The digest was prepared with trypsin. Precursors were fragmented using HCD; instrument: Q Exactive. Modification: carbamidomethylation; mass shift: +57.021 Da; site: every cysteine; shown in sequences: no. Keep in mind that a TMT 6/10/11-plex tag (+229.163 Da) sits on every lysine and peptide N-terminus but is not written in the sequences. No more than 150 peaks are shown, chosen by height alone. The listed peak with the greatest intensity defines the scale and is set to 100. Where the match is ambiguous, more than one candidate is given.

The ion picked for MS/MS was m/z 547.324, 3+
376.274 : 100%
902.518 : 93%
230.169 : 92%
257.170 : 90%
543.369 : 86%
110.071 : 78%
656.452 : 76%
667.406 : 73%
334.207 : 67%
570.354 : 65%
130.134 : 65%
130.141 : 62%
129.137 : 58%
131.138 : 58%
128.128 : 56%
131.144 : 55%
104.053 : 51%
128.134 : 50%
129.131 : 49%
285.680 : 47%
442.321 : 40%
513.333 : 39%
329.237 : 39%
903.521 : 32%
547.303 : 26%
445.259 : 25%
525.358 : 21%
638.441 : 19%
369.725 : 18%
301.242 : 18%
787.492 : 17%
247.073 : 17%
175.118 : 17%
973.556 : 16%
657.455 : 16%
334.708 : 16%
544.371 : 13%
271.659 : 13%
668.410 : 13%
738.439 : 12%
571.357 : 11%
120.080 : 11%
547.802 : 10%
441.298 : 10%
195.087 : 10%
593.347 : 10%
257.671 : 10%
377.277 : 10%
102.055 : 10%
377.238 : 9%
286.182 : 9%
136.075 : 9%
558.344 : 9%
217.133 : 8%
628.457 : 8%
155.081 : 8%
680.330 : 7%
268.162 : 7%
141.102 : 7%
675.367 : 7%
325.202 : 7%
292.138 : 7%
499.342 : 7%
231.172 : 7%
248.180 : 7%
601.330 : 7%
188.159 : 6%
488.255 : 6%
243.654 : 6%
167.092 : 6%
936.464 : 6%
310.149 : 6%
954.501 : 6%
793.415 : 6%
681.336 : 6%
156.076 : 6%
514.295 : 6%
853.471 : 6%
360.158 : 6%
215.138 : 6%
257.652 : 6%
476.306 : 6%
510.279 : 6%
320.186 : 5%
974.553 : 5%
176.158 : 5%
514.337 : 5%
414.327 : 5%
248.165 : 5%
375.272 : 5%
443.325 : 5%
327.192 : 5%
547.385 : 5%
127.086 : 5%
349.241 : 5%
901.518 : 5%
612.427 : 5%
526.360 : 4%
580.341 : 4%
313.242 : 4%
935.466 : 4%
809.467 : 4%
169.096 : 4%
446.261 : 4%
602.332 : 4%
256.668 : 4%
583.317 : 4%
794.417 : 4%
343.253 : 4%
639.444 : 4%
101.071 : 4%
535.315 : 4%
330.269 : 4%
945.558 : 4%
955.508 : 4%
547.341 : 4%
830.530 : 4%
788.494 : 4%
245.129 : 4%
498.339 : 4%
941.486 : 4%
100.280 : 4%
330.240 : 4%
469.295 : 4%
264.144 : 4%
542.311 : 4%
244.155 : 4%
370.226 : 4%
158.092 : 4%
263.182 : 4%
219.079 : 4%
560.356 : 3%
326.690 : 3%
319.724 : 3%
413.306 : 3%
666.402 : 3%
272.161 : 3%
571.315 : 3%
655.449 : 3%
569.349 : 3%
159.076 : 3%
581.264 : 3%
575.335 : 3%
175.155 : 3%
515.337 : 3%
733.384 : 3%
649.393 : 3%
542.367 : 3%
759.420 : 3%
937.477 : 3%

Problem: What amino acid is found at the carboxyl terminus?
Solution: K = lysine.

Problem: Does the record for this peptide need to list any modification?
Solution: Nope.

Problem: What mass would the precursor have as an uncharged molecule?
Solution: Multiplying (m/z − 1.00728) by 3 gives a neutral mass of 1638.950 Da.

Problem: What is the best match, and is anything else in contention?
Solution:
1) VITLMDAPGHK: almost certain

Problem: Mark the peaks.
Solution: y1 +K 376.274; y2 +H 513.333; y2²⁺ 257.170; y3 +G 570.354; y3²⁺ 285.680; y4 +P 667.406; y4²⁺ 334.207; y5 +A 738.439; y5²⁺ 369.725; y6 +D 853.471; b1 +V 329.237; b2 +I 442.321; b3 +T 543.369; b4 +L 656.452; b5 +M 787.492; b6 +D 902.518; b7 +A 973.556; y4-H2O 649.393; b3-H2O 525.358; b4-H2O 638.441; a1 301.242; a2 414.327; a4 628.457; a7 945.558; int PG-CO 127.086; int AP-CO 141.102; int PG 155.081; int GH-CO 167.092; int AP 169.096; int GH 195.087; int IT 215.138; int MD-CO 219.079; int LM 245.129; int MD 247.073; int PGH 292.138; int LMD 360.158; imm. M 104.053; imm. H 110.071; whole tag 230.169; tag reporter 128.128; tag reporter 128.134; tag reporter 129.131; tag reporter 129.137; tag reporter 130.134; tag reporter 130.141; tag reporter 131.138; tag reporter 131.144; whole tag iso1 231.172; y2²⁺ iso1 257.671; y3²⁺ iso1 286.182; b1 iso1 330.240; y4²⁺ iso1 334.708; y5²⁺ iso1 370.226; y1 iso1 377.277; b2 iso1 443.325; y2 iso1 514.337; y2 iso2 515.337; b3-H2O iso1 526.360; b3 iso1 544.371; y3 iso1 571.357; b4-H2O iso1 639.444; b4 iso1 657.455; y4 iso1 668.410; b5 iso1 788.494; b6 iso1 903.521; b7 iso1 974.553

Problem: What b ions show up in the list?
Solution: b1, b2, b3, b4, b5, b6 and b7.

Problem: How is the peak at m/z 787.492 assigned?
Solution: m/z 787.492 is labelled b5, which refers to the first 5 residues (VITLM), charge 1+.